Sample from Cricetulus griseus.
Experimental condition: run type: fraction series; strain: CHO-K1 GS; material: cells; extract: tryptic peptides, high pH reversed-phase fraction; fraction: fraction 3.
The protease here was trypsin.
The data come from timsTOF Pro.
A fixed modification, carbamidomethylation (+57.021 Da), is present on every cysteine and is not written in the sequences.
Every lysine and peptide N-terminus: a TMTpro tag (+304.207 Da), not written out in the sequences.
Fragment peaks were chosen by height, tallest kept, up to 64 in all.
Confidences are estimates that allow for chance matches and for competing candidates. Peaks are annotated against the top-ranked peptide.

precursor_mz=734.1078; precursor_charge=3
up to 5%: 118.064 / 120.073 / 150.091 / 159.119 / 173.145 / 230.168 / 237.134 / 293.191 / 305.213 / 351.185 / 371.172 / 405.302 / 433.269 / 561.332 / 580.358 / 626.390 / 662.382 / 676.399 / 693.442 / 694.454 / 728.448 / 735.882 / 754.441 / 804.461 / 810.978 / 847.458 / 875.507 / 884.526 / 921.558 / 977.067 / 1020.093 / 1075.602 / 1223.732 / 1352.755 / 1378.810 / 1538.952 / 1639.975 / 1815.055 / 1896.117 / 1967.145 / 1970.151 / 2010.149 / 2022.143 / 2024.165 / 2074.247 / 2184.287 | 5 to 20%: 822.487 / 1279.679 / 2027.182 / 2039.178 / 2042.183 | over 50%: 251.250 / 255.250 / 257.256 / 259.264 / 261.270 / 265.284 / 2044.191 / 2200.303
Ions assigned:
y2: 580.358
y3: 693.442
y4: 822.487
y5: 921.558
y8: 1538.952
y9: 1639.975
y10++: 884.526
b1: 433.269
b2: 561.332
b3: 662.382
b5: 847.458
b7: 1378.810
b8++: 754.441
b9++: 810.978
b10++: 875.507
precursor: 2200.303
whole tag: 305.213
Candidate: QQTANKVEIEK - high
PTMs: only the fixed ones
Formula: C78[13C]21H169N19[15N]6O29
Calculated monoisotopic mass: 2199.3045 Da
Precursor mass error: -1.3 ppm
Observed mass: 2199.302 Da